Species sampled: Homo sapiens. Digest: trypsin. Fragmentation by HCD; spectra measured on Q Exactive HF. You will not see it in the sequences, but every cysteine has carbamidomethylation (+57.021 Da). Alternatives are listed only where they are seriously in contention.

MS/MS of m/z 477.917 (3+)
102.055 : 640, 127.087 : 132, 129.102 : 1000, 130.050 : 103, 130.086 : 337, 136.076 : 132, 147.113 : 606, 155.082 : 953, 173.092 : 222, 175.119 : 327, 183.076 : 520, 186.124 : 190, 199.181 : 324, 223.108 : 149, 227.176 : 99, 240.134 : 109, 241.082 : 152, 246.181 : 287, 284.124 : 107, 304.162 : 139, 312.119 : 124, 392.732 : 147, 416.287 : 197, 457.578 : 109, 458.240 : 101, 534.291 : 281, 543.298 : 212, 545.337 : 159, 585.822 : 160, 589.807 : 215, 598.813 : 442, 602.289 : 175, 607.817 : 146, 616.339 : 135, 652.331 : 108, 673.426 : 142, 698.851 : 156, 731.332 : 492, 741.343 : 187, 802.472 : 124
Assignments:
a1+: 102.06
y1-H2O+: 129.10
y1-NH3+: 130.09
y1+: 147.11
a2+: 173.09
b2-H2O+: 183.08
y2+: 246.18
b3-H2O+: 312.12
y7-H2O++: 392.73
y4+: 416.29
y9-NH3++: 543.30
y5+: 545.34
y10-NH3++: 607.82
y10++: 616.34
y6+: 673.43
y7+: 802.47
Best match: EAEEK[+43.0058]EKEGIVK (85%)
PTMs: carbamylation on K5
Elemental formula: C60H102N16O24
Theoretical neutral mass: 1430.7253 Da
Intensity explained: 48%
Bonds covered: 7 of 11
Organism: Homo sapiens